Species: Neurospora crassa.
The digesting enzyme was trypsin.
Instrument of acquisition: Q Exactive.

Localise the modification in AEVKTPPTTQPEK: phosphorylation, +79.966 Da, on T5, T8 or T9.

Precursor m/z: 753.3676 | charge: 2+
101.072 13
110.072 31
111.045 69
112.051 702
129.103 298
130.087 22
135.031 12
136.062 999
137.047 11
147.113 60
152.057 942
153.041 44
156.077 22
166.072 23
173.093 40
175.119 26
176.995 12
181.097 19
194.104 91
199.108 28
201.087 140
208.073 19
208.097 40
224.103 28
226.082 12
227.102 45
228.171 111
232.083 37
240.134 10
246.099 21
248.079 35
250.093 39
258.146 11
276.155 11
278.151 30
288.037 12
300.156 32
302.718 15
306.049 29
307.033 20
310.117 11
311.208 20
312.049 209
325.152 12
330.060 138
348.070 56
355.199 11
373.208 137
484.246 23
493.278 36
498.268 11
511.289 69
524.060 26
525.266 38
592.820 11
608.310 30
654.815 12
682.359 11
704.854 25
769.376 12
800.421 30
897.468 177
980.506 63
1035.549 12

Ion(s) y(7) at 800.421 and y(8) at 897.468: match for T5, no match for T8. Compatible with y(7) at 800.421 and y(8) at 897.468: T5. Not compatible: T9. site: T5 | peptide: AEVKT(ph)PPTTQPEK.

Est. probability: 0.99
Assigned peaks:
101.072: imm(Q)
129.103: y(1)-H2O
130.087: y(1)-NH3
147.113: y(1)
173.093: a(2)
201.087: b(2)
258.146: y(2)-H2O
276.155: y(2)
300.156: b(3)
355.199: y(3)-H2O
373.208: y(3)
511.289: b(5)-H3PO4
800.421: y(7)
897.468: y(8)
980.506: y(9)-H3PO4
1035.549: b(10)-H3PO4